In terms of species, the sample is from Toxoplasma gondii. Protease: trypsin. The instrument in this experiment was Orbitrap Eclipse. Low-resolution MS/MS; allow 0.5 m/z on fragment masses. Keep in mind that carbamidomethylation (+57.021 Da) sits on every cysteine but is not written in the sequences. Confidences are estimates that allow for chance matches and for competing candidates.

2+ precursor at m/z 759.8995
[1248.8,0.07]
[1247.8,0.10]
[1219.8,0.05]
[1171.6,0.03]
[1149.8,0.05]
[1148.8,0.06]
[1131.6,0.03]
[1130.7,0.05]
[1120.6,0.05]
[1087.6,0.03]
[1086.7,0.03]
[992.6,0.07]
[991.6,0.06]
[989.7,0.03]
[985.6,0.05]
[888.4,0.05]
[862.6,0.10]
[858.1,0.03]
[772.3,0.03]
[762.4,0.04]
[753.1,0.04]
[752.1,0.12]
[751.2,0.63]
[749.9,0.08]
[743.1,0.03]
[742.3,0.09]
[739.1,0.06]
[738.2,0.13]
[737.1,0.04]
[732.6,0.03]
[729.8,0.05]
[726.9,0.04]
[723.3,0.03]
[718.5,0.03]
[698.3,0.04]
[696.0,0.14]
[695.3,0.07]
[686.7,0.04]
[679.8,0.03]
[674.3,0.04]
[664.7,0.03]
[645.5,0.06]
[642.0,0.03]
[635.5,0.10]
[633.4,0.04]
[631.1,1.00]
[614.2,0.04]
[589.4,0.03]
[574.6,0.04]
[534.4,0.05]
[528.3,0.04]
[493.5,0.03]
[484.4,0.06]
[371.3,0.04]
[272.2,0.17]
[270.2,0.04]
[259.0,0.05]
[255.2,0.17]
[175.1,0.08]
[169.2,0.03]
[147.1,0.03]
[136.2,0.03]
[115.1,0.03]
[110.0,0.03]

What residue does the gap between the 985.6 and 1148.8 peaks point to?
The difference is 163.2, which corresponds to tyrosine (Y), residue mass 163.1.

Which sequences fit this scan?
EEIRENITYVPR
P(correct): 0.99

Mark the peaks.
136.2,imm. Y
175.1,y1
255.2,y2-NH3
259.0,b2
272.2,y2
371.3,y3
528.3,b4
534.4,y4
631.1,y10^2
635.5,y5
751.2,parent-H2O^2
862.6,y7
985.6,b8
991.6,y8
1120.6,a9
1148.8,b9
1149.8,b9 iso1
1247.8,b10
1248.8,b10 iso1